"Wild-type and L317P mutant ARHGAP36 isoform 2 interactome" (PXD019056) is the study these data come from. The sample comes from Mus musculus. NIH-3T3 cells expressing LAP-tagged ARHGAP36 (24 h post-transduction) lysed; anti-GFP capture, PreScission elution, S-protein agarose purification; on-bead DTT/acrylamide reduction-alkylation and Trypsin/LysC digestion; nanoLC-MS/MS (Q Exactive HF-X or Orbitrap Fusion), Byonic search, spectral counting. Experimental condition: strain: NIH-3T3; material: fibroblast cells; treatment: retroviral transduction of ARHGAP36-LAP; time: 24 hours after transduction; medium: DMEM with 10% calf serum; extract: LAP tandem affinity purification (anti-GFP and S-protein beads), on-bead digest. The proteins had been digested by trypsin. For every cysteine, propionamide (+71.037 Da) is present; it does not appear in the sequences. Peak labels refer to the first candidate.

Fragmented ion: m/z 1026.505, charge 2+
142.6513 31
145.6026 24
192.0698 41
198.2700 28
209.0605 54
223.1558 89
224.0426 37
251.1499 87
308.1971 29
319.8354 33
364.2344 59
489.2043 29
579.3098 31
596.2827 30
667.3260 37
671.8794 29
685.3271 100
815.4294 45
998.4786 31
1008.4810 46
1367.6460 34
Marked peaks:
223.1558 a2
251.1499 b2
364.2344 b3
489.2043 y4
596.2827 internal-PVHFD
667.3260 y6-H2O
685.3271 y6
1008.4810 b9
Sequence: HIIVACEGNPYVPVHFDA (90%)
PTMs: only the fixed ones; Molecular formula: C94H138N24O26S; Bond coverage: 5 of 17; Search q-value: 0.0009; Observed mass: 2050.995 Da; Specificity: one end was not made by the enzyme; Residues whose order the peaks leave open: H1-I2, V4-N9, P10-V12, P13-V14, H15-A18